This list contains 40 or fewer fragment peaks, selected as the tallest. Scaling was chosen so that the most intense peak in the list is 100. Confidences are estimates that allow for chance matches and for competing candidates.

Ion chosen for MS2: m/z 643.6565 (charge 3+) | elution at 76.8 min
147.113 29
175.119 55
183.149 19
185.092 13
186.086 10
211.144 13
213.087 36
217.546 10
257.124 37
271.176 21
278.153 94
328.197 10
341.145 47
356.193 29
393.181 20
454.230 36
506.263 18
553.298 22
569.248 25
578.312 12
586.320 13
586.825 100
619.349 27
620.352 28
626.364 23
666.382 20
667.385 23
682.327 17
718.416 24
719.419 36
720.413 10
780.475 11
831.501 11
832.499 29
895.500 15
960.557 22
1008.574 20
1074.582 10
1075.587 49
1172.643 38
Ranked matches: {"[+57.0215]-SDDALLKNYGLLSC[+57.0215]FR": "speculative", "SDDALLK[+57.0215]NYGLLSC[+57.0215]FR": "speculative"}
Peak identities (first sequence):
y1 175.119
y4 569.248
y5 682.327

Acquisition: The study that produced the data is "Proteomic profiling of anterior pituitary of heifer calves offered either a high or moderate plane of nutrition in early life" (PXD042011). The biological source of the sample is Bos taurus. Experimental condition: material: anterior pituitary; treatment: high plane of nutrition; time: 21 weeks of age. Peptides were produced with trypsin as the protease. Setup: Q Exactive HF, HCD.